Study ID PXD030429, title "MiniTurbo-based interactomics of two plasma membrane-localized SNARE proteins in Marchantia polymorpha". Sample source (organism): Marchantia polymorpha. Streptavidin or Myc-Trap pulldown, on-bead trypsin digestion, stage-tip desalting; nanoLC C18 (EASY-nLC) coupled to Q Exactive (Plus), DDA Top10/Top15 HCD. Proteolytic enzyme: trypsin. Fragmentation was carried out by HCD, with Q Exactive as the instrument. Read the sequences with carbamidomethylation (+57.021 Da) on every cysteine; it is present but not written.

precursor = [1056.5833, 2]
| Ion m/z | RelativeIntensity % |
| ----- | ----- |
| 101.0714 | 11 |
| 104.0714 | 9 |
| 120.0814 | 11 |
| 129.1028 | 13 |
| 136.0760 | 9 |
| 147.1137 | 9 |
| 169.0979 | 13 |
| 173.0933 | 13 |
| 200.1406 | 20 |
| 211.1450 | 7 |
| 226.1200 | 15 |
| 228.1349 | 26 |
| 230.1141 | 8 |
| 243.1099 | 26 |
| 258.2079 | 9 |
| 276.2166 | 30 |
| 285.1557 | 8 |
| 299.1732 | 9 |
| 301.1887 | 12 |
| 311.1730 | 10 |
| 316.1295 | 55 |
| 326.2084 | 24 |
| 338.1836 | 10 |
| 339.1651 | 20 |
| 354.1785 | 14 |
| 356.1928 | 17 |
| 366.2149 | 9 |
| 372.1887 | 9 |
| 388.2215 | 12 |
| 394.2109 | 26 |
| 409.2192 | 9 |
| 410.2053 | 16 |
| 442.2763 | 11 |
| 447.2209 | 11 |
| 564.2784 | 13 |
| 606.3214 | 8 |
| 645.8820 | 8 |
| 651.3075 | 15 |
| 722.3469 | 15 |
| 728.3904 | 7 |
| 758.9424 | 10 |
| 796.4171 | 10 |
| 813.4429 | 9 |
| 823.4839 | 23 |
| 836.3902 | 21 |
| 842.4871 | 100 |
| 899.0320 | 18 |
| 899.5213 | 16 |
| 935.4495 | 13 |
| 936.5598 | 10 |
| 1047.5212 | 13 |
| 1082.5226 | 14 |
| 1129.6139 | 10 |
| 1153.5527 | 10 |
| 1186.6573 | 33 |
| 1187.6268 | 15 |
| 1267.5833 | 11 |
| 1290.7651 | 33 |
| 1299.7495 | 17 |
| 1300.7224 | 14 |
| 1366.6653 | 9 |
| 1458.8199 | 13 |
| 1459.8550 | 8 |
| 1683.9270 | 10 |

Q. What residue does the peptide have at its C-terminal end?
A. Lysine (K).

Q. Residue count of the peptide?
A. 21 residues.

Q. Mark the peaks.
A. y(12) 1186.6573, b(2) 228.1349, a(2) 200.1406, y(13) 1299.7495, b(4)-H2O 354.1785, y(1)-H2O 129.1028, y(4) 388.2215, y(3) 301.1887, immonium F 120.0814, immonium Q 101.0714, y(11) 1129.6139, b(8)-NH3 796.4171, b(8) 813.4429, b(4) 372.1887, y(1) 147.1137, b(3) 285.1557, y(6) 606.3214

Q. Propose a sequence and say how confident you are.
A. NIGSITQVIGPVLDVAFSPGK
Match probability: 90%
Other contenders: none in contention
Further peaks fit a co-eluting peptide: QNLAATFVNAFVNAGFGQDK (2+, m/z 1056.53): b(2) 243.1099, b(3) 356.1928, y(4) 447.2209, y(6) 651.3075, y(7) 722.3469, y(8) 836.3902, y(10) 1082.5226